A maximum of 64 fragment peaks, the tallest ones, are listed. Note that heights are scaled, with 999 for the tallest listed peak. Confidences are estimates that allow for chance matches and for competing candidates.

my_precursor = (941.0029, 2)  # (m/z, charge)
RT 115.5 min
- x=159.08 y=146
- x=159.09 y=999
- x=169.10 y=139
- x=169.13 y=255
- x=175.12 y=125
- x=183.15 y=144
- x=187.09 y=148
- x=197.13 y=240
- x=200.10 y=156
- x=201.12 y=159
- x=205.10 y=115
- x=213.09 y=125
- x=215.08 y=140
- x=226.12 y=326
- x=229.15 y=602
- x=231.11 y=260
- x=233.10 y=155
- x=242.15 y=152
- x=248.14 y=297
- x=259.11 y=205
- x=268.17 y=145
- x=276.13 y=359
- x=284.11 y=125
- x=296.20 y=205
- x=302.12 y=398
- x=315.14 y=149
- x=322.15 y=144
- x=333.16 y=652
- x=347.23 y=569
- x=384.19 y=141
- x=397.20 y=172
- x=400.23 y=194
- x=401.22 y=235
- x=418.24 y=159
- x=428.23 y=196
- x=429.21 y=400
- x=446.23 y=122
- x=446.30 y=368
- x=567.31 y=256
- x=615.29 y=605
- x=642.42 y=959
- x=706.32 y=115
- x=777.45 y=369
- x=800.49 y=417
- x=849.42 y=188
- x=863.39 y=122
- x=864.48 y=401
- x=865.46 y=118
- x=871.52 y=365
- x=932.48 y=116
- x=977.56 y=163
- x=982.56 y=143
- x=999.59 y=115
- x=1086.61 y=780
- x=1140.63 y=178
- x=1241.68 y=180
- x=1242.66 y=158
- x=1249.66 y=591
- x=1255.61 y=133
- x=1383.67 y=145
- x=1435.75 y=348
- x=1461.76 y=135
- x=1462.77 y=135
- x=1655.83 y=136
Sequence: QFGLWYSQAGTPVVTVK (prob. 0.99)
Modified residues: none
Calculated monoisotopic mass: 1879.9832 Da
Explained intensity: 63%
Bond coverage: 11 of 16
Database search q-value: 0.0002
Protein match: Aminopeptidase N (pepN, Q1LQ14)
Location: 441-457
Measured neutral mass: 1879.991 Da
Order not fixed by the main ion series: Q1-F2, G10-T11, P12-V13, T15-K17
Peak labels:
- x=159.08 y=146 "internal GT"
- x=159.09 y=999 "imm W"
- x=169.10 y=139 "n/a"
- x=169.13 y=255 "internal PV-CO"
- x=175.12 y=125 "n/a"
- x=183.15 y=144 "n/a"
- x=187.09 y=148 "n/a"
- x=197.13 y=240 "internal PV"
- x=200.10 y=156 "internal QA"
- x=201.12 y=159 "internal VT"
- x=205.10 y=115 "n/a"
- x=213.09 y=125 "n/a"
- x=215.08 y=140 "n/a"
- x=226.12 y=326 "n/a"
- x=229.15 y=602 "y2-NH3"
- x=231.11 y=260 "n/a"
- x=233.10 y=155 "n/a"
- x=242.15 y=152 "n/a"
- x=248.14 y=297 "a2"
- x=259.11 y=205 "b2-NH3"
- x=268.17 y=145 "n/a"
- x=276.13 y=359 "b2"
- x=284.11 y=125 "n/a"
- x=296.20 y=205 "internal PVV"
- x=302.12 y=398 "n/a"
- x=315.14 y=149 "b3-H2O"
- x=322.15 y=144 "n/a"
- x=333.16 y=652 "b3"
- x=347.23 y=569 "y3"
- x=384.19 y=141 "n/a"
- x=397.20 y=172 "n/a"
- x=400.23 y=194 "n/a"
- x=401.22 y=235 "n/a"
- x=418.24 y=159 "a4"
- x=428.23 y=196 "b4-H2O"
- x=429.21 y=400 "b4-NH3"
- x=446.23 y=122 "b4"
- x=446.30 y=368 "y4"
- x=567.31 y=256 "n/a"
- x=615.29 y=605 "b5-NH3"
- x=642.42 y=959 "y6"
- x=706.32 y=115 "n/a"
- x=777.45 y=369 "n/a"
- x=800.49 y=417 "y8"
- x=849.42 y=188 "n/a"
- x=863.39 y=122 "n/a"
- x=864.48 y=401 "n/a"
- x=865.46 y=118 "n/a"
- x=871.52 y=365 "y9"
- x=932.48 y=116 "parent-NH3 2+"
- x=977.56 y=163 "n/a"
- x=982.56 y=143 "y10-NH3"
- x=999.59 y=115 "y10"
- x=1086.61 y=780 "y11"
- x=1140.63 y=178 "n/a"
- x=1241.68 y=180 "n/a"
- x=1242.66 y=158 "n/a"
- x=1249.66 y=591 "y12"
- x=1255.61 y=133 "n/a"
- x=1383.67 y=145 "n/a"
- x=1435.75 y=348 "y13"
- x=1461.76 y=135 "n/a"
- x=1462.77 y=135 "n/a"
- x=1655.83 y=136 "n/a"

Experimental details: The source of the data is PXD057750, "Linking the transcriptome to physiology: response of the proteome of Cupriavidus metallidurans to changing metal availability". The biological material was derived from Cupriavidus metallidurans CH34. Digestion enzyme: trypsin. MS instrument: Orbitrap Exploris 480 | fragmentation: HCD.